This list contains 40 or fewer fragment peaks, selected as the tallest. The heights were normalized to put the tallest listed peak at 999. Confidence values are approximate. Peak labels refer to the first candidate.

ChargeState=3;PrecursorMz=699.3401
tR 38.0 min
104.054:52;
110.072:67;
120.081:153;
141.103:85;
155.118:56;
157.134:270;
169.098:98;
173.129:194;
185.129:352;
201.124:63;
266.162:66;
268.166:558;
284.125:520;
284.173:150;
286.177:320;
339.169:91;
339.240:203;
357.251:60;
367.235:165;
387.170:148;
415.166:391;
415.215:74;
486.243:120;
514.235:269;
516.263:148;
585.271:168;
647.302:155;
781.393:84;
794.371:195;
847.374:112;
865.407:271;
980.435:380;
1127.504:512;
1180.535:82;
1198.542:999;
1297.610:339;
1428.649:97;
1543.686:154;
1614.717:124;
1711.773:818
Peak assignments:
284.173,y2 +HK
415.215,y3 +M
516.263,y4 +T
647.302,y5 +M
794.371,y6 +F
865.407,y7 +A
980.435,y8 +D
1127.504,y9 +F
1198.542,y10 +A
1297.610,y11 +V
1428.649,y12 +M
1543.686,y13 +D
1614.717,y14 +A
1711.773,y15 +P
185.129,b2 +LA
286.177,b3 +T
266.162,y2-H2O
1180.535,y10-H2O
268.166,b3-H2O
367.235,b4-H2O
781.393,b8-H2O
157.134,a2
141.103,int(PA-CO)
169.098,int(PA)
173.129,int(TV-CO)
201.124,int(TV)
284.125,int(PAD)
415.166,int(PADM)
514.235,int(PADMV)
585.271,int(PADMVA)
104.054,Imm-M
110.072,Imm-H
120.081,Imm-F
Hits:
1) LATVPADMVAFDAFMTMHK (prob. 0.99)
Mods: none
Formula: C94H146N22O26S3
Error: +2.1 ppm
Matched intensity: 91%
Bond coverage: 16 of 18
Species: Acanthamoeba castellanii
Neutral mass: 2094.998 Da
Residues the ladder does not order: L1-A2, H18-K19

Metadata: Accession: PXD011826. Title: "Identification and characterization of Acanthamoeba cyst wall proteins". This one is from Acanthamoeba castellanii str. Neff. Proteomic identification of cyst wall proteins of Acanthamoeba castellanii from purified mature cyst walls. Biological replicates were digested in solution or in gel with trypsin or chymotrypsin and analysed by LC-MS/MS to identify lectin families. Conditions of this sample: strain: Neff; material: purified mature cyst walls. Digestion was done with trypsin.